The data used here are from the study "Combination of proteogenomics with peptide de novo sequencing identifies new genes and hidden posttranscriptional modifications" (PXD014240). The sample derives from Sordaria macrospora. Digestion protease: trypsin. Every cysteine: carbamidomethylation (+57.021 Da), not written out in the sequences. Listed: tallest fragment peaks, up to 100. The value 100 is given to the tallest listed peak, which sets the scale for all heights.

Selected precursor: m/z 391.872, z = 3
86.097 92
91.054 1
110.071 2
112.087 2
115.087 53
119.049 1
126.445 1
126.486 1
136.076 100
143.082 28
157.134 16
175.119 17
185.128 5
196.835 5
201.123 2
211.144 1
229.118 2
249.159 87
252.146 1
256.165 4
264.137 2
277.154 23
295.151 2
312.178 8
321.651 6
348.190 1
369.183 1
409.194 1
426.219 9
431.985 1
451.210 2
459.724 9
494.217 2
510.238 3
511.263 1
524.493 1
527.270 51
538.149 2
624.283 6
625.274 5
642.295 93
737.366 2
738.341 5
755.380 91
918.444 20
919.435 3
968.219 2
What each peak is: 175.119 is y1 | 312.178 is y2 | 426.219 is y3 | 527.270 is y4 | 264.137 is y4²⁺ | 642.295 is y5 | 321.651 is y5²⁺ | 755.380 is y6 | 918.444 is y7 | 459.724 is y7²⁺ | 143.082 is b2 | 256.165 is b3 | 295.151 is y2-NH3 | 409.194 is y3-NH3 | 510.238 is y4-NH3 | 624.283 is y5-H2O | 625.274 is y5-NH3 | 737.366 is y6-H2O | 369.183 is y6-H2O²⁺ | 451.210 is y7-NH3²⁺ | 115.087 is a2 | 157.134 is int(AL-CO) | 185.128 is int(AL) | 201.123 is int(LD-CO) | 229.118 is int(LD) | 249.159 is int(LY-CO) | 277.154 is int(LY) | 348.190 is int(ALY) | 86.097 is imm(L/I) | 110.071 is imm(H) | 112.087 is imm(R-NH3) | 136.076 is imm(Y)
Hits:
#1 AALYLDTNHR, high, 99%
Modified residues: none; Chemical formula: C51H80N16O16; Calculated mass: 1172.5938 Da; Explained intensity: 96%; Precursor neutral mass: 1172.594 Da; Cleavage: one end was not made by the enzyme